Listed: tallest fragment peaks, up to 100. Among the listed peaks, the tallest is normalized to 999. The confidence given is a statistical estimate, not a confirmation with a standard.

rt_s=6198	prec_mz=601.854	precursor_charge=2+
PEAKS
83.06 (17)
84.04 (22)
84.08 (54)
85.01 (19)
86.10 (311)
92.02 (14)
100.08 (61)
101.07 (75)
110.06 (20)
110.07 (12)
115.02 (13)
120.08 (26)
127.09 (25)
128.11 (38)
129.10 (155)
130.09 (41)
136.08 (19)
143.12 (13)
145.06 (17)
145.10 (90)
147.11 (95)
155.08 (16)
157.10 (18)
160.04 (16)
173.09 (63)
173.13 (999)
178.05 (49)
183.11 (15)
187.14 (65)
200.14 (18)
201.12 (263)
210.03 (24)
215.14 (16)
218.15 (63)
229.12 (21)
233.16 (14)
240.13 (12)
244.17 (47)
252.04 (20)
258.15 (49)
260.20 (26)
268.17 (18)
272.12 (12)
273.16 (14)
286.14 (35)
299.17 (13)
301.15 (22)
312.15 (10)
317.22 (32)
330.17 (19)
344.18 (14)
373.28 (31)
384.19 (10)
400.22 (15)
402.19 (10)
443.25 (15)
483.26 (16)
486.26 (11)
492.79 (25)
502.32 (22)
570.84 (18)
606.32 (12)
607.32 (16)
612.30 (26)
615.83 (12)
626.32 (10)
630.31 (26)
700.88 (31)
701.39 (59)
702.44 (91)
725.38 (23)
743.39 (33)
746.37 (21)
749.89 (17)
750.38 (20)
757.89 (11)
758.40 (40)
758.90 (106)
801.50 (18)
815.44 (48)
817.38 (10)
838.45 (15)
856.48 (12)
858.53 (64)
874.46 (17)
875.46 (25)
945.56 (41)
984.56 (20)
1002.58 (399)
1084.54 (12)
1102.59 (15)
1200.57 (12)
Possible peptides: {"TVGSGVVTEIIK": "99%"}
Modified residues: none
Formula: C53H95N13O18
Calculated mass: 1201.6918 Da
Bond coverage: 9 of 11
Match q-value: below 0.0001
Protein match: Elongation factor Tu (tuf, P64028)
Residues: 383-394
Order not fixed by the main ion series: T1-V2, V7-T8
Fragment matches: 84.04: imm(E-H2O), 84.08: imm(K-NH3), 86.10: imm(L/I), 129.10: y1-H2O, 130.09: y1-NH3, 145.06: internal GS, 147.11: y1, 157.10: internal VG, 173.13: a2, 183.11: b2-H2O, 201.12: b2, 240.13: b3-H2O, 258.15: b3, 260.20: y2, 301.15: internal VGSG, 312.15: internal VTE-H2O, 330.17: internal VTE, 344.18: internal TEI, 373.28: y3, 384.19: b5-H2O, 402.19: b5, 443.25: internal VTEI, 483.26: b6-H2O, 492.79: y10-H2O²⁺, 502.32: y4, 701.39: b8, 702.44: y6, 801.50: y7, 858.53: y8, 945.56: y9, 984.56: y10-H2O, 1002.58: y10

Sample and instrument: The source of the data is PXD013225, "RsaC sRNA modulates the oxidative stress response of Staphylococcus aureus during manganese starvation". Derived from Staphylococcus aureus. Recorded for this sample: material: cytoplasmic proteins; method: label-free nanoLC-MS/MS. Proteins were proteolysed with trypsin.